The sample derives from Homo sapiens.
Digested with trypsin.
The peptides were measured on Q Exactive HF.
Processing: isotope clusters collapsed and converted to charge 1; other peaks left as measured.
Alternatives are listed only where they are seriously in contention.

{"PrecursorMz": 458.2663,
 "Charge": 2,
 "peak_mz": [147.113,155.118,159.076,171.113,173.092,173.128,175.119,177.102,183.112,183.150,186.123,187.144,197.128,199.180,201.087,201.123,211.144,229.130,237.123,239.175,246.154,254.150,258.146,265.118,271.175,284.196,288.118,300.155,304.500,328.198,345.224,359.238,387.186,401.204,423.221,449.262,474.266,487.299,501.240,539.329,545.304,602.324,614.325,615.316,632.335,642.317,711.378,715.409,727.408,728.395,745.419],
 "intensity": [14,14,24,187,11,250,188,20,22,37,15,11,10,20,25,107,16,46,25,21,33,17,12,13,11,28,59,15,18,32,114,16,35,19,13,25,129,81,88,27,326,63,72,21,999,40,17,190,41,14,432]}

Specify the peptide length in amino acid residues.
9 residues.

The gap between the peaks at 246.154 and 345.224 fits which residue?
The separation is 99.070, consistent with valine (V) at residue mass 99.068.

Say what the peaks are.
159.076 SA internal
171.113 b_2
173.092 AE-CO internal
173.128 LS-CO internal
175.119 y_1
183.112 LS-H2O internal
201.087 AE internal
201.123 LS internal
229.130 y_2-NH3
246.154 y_2
284.196 b_3
288.118 SAE internal
300.155 AEV internal
328.198 y_3-NH3
345.224 y_3
387.186 SAEV internal
401.204 LSAE internal
449.262 prec-H2O++
474.266 y_4
545.304 y_5
614.325 y_6-H2O
632.335 y_6
727.408 y_7-H2O
728.395 y_7-NH3
745.419 y_7

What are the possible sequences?
GLLSAEVAR
Confidence: 99%